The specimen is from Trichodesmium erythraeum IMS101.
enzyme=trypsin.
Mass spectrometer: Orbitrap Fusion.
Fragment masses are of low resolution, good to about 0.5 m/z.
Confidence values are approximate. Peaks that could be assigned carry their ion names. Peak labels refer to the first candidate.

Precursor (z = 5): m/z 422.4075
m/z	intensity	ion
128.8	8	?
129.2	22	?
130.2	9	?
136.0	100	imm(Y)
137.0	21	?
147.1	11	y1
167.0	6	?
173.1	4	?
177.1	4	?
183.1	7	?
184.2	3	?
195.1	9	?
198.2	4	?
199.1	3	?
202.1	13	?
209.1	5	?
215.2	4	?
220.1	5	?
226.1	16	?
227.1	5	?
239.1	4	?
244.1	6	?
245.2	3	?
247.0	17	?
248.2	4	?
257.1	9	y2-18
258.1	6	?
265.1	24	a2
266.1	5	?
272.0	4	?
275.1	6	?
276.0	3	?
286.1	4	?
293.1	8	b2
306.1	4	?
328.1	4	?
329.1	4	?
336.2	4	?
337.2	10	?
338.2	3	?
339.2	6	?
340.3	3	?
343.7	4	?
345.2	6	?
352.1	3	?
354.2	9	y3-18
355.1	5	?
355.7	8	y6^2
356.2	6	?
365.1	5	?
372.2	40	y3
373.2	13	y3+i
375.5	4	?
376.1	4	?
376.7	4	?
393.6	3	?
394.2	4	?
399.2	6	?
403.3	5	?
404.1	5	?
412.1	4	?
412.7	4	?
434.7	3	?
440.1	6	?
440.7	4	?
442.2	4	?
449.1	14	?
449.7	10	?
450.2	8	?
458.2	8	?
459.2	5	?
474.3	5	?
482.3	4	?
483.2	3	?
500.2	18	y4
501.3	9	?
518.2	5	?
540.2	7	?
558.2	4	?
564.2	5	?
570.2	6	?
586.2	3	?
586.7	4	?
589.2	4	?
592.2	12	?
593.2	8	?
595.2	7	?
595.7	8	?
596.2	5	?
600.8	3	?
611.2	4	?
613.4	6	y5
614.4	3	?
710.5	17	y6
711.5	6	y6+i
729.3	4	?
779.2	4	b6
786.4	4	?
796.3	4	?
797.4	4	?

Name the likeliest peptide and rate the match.
YEYEGHGKDDGFPIKPQK (confidence 99%)